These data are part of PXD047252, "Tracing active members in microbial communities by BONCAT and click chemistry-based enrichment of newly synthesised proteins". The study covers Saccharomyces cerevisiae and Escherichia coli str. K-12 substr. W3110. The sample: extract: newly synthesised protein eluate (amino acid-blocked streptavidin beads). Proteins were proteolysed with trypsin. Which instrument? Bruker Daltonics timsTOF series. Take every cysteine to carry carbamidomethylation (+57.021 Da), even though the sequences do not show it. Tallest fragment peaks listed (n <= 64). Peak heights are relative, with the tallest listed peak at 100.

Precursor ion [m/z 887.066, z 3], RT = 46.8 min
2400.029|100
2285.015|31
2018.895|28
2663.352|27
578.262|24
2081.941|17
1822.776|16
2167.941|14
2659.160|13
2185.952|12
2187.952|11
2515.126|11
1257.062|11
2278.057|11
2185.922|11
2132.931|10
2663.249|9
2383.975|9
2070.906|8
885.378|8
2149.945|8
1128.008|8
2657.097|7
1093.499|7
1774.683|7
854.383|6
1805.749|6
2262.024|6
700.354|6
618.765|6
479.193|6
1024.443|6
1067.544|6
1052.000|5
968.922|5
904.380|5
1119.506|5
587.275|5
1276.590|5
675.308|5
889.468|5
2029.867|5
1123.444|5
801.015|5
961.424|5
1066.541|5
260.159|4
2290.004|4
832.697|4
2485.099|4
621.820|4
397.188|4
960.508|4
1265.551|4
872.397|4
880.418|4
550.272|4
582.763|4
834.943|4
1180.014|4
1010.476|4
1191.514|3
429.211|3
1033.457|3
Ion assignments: 260.159 y2+, 479.193 b4+, 578.262 b5+, 675.308 b6+, 700.354 internal-PMMNII, 1191.514 b22-H2O++, 1257.062 b23++, 2081.941 y19+, 2167.941 b20-H2O+, 2185.952 b20+, 2278.057 y21+, 2285.015 b21+, 2400.029 b22+
Putative peptide: YSMPVPMMNIINGGEHADNNVDIQ
Posterior probability: 80%